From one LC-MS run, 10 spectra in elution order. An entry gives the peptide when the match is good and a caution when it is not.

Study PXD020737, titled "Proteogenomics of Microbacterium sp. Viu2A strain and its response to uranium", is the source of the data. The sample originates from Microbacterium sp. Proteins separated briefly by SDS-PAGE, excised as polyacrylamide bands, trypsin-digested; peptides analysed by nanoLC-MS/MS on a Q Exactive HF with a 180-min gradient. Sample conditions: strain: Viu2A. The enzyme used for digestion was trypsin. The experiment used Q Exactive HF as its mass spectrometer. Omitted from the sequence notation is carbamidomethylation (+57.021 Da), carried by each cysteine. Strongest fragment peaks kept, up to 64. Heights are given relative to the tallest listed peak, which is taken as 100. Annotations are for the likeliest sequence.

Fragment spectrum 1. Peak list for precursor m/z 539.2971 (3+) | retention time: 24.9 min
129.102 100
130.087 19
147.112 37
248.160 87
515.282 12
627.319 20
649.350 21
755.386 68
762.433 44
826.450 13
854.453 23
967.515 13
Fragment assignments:
- y_1-H2O, 129.102
- y_1-NH3, 130.087
- y_1, 147.112
- y_2, 248.160
- b_5, 627.319
- y_6, 649.350
- b_6, 755.386
- y_7, 762.433
- a_7, 826.450
- b_7, 854.453
Potential peptides:
1. RLNQDQVLSKADTK (confidence 0.90)
Calculated mass: 1614.8689 Da; Bonds covered: 6 of 13; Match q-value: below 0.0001; From protein: 50S ribosomal protein L35 (rpmI, A0ACD4BA93)

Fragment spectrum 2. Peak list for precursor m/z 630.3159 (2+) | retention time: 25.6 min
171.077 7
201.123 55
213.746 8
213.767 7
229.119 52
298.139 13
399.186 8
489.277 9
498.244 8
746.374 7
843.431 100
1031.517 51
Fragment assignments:
- a_2, 201.123
- b_2, 229.119
- b_3-H2O, 298.139
- b_4-H2O, 399.186
- y_5, 489.277
- y_8, 746.374
- y_9, 843.431
- y_11, 1031.517
Potential peptides:
1. VESTPDAAAAATR (confidence 0.90)
Calculated mass: 1258.6153 Da; Bonds covered: 4 of 12; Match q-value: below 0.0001; From protein: ATP-dependent RNA helicase HrpA (hrpA, A0ACD4B3C7)

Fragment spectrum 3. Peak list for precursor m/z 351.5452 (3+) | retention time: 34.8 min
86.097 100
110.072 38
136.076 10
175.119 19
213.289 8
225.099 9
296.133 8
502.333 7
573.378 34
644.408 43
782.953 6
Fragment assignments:
- imm L/I, 86.097
- imm H, 110.072
- y_1, 175.119
- internal-SH, 225.099
- internal-ASH, 296.133
- y_4, 502.333
- y_5, 573.378
- y_6, 644.408
Potential peptides:
1. LASHAATLLR (confidence 0.90)
Calculated mass: 1051.6138 Da; Bonds covered: 4 of 9; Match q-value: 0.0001; From protein: 50S ribosomal protein L13 (rplM, A0ACD4B998)

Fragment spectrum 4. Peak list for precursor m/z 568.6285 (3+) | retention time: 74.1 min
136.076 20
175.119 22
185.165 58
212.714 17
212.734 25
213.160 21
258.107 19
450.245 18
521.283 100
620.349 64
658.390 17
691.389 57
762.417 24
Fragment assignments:
- y_1, 175.119
- a_2, 185.165
- b_2, 213.160
- internal-ADA, 258.107
- y_3, 450.245
- y_4, 521.283
- y_5, 620.349
- y_6, 691.389
- y_7, 762.417
Potential peptides:
1. IVADAATNADAAVAQFR (confidence 0.90)
Calculated mass: 1702.8638 Da; Bonds covered: 7 of 16; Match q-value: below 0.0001; From protein: Methionine--tRNA ligase (metG, A0AAD3X567)

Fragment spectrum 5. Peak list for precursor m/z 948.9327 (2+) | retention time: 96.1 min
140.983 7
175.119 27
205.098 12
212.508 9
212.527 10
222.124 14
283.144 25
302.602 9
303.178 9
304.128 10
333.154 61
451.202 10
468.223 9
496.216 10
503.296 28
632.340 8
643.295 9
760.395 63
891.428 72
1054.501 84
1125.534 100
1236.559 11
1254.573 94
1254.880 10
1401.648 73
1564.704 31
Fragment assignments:
- y_1, 175.119
- b_2, 205.098
- y_2, 303.178
- b_3, 333.154
- a_4, 468.223
- b_4, 496.216
- y_4, 503.296
- y_5, 632.340
- b_5, 643.295
- y_7, 760.395
- y_8, 891.428
- y_9, 1054.501
- y_10, 1125.534
- y_11-H2O, 1236.559
- y_11, 1254.573
- y_12, 1401.648
- y_13, 1564.704
Potential peptides:
1. FGQYFEAYMGAESIQR (confidence 0.99)
Calculated mass: 1895.8512 Da; Bonds covered: 12 of 15; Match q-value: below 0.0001; From protein: DNA-directed RNA polymerase subunit beta' (rpoC, A0AAJ5VCT3)

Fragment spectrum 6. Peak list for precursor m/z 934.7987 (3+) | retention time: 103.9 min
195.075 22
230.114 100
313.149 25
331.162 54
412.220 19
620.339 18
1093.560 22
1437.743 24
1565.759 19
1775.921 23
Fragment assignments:
- b_2, 230.114
- b_3-H2O, 313.149
- b_3, 331.162
- b_4-H2O, 412.220
- y_10, 1093.560
- y_13, 1437.743
- y_16, 1775.921
Potential peptides:
1. TQTVFMGDFPLQTDKGTFIINGSER (confidence 0.60)

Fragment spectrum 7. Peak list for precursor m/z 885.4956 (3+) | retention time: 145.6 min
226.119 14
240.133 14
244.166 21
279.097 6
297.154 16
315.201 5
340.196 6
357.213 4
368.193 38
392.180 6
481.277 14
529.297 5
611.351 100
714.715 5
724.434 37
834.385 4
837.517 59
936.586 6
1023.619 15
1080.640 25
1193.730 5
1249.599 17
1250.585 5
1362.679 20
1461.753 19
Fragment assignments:
- internal-PGA, 226.119
- internal-AAP, 240.133
- y_2, 244.166
- b_2, 279.097
- internal-PGAA, 297.154
- y_3, 315.201
- internal-VIGS, 357.213
- internal-PGAAA, 368.193
- b_3, 392.180
- y_7, 611.351
- y_8, 724.434
- b_7, 834.385
- y_9, 837.517
- y_10, 936.586
- y_11, 1023.619
- y_12, 1080.640
- y_13, 1193.730
- b_11, 1249.599
- b_12, 1362.679
- b_13, 1461.753
Potential peptides:
1. YDIAEELKTADLVIGSVLIPGAAAPK (confidence 0.99)
Calculated mass: 2653.4578 Da; Bonds covered: 14 of 25; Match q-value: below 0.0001

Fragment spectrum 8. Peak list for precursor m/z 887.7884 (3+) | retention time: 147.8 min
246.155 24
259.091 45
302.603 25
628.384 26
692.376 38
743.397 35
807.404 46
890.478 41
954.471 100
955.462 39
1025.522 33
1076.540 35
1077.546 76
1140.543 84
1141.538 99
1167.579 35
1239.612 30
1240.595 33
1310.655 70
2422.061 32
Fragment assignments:
- y_2, 246.155
- internal-EE, 259.091
- y_6, 692.376
- y_7, 807.404
- y_8-CH4SO, 890.478
- y_8, 954.471
- y_17 2+, 955.462
- y_9, 1025.522
- b_20-H2O 2+, 1076.540
- y_10, 1140.543
- y_10 13C, 1141.538
- y_11, 1239.612
Potential peptides:
1. VEKPQAVDALEEIVDAFDSIM(ox)VAR (confidence 0.90)
Calculated mass: 2660.3367 Da; Bonds covered: 8 of 23; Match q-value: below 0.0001

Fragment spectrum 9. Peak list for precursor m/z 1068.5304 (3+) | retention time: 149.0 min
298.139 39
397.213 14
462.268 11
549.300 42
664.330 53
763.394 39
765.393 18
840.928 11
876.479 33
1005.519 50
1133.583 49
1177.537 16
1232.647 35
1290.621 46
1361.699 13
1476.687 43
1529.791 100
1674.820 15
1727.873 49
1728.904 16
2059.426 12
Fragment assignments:
- internal-PAE, 298.139
- y_4, 462.268
- y_5, 549.300
- y_6, 664.330
- y_7, 763.394
- y_14 2+, 765.393
- y_8, 876.479
- y_9, 1005.519
- y_10, 1133.583
- b_11, 1177.537
- y_11, 1232.647
- b_12, 1290.621
- y_12, 1361.699
- b_13, 1476.687
- y_14, 1529.791
- b_15, 1674.820
- y_16, 1727.873
Potential peptides:
1. GTDGEDVFLKDIWPTPAEVQELVDSSISR (confidence 0.90)
Calculated mass: 3202.5670 Da; Bonds covered: 13 of 28; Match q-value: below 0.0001

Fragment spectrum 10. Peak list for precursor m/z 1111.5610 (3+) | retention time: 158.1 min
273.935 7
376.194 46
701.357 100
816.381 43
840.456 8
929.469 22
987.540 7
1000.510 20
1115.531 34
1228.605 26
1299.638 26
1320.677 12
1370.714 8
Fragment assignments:
- y_4, 376.194
- y_7, 701.357
- y_8, 816.381
- b_7, 840.456
- y_9, 929.469
- b_8, 987.540
- y_10, 1000.510
- y_11, 1115.531
- y_12, 1228.605
- y_13, 1299.638
- b_11, 1320.677
- y_14, 1370.714
Potential peptides:
1. LRENLDVFGFELTDAEIAAIDALDPLDGSGR (confidence 0.90)
Calculated mass: 3331.6572 Da; Bonds covered: 12 of 30; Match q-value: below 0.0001